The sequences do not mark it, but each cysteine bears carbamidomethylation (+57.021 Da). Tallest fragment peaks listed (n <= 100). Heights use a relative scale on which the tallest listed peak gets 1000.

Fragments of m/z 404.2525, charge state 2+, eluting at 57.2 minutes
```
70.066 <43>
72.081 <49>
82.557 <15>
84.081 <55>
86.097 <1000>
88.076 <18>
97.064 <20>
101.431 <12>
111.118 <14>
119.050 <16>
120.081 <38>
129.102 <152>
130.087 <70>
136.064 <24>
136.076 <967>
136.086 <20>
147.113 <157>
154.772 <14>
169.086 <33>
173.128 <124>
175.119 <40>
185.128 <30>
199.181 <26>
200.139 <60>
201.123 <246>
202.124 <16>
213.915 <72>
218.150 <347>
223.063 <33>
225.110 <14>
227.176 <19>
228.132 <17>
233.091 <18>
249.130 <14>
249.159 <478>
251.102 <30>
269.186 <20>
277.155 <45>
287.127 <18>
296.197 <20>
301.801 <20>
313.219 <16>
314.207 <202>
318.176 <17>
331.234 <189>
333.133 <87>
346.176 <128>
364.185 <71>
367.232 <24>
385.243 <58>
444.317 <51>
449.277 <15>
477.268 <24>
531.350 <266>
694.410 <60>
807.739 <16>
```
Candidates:
1. LYSLLAK (high, 99%)
Monoisotopic mass: 806.4902 Da | Intensity explained: 84% | Cleavages seen: 6 of 6 | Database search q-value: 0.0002 | Precursor neutral mass: 806.490 Da
Assignments:
84.081 K-NH3 immonium
86.097 L/I immonium
129.102 y1-H2O+
130.087 y1-NH3+
136.076 Y immonium
147.113 y1+
185.128 int LA
199.181 int LL-CO
200.139 y2-H2O+
201.123 y2-NH3+
218.150 y2+
227.176 int LL
233.091 int YS-H2O
249.159 a2+
251.102 int YS
277.155 b2+
314.207 y3-NH3+
331.234 y3+
346.176 b3-H2O+
364.185 b3+
385.243 int SLLA
444.317 y4+
449.277 a4+
477.268 b4+
531.350 y5+
694.410 y6+

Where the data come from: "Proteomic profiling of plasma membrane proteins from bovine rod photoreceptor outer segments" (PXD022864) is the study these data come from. The study's record names Bos taurus and Mus musculus. The sample: material: retina serial section; section number: 1. Proteins were proteolysed with trypsin. Instrument and fragmentation method: Q Exactive HF, HCD.